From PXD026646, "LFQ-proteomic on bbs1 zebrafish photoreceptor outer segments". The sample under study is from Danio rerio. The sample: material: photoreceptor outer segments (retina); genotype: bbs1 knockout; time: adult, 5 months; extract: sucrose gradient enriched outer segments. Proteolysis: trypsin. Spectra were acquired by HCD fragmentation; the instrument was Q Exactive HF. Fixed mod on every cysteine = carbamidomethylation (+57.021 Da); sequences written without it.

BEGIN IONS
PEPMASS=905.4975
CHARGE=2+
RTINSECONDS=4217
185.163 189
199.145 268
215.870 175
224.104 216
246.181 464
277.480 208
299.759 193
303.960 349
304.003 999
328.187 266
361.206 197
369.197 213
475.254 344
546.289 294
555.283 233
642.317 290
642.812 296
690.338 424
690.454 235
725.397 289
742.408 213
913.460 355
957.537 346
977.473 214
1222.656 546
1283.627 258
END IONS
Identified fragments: 246.181 [y2], 361.206 [y3], 546.289 [y5], 957.537 [y9], 1222.656 [y11], 199.145 [b2], 328.187 [b3], 475.254 [b4], 725.397 [b6]
Candidates:
* VVEFIHQGIQIGQDVK | 0.99
Mods: none; Formula: C82H132N22O24; Monoisotopic mass: 1808.9785 Da; Precursor error: +1.1 ppm; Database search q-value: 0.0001; Protein's organism: Danio rerio; Observed mass: 1808.980 Da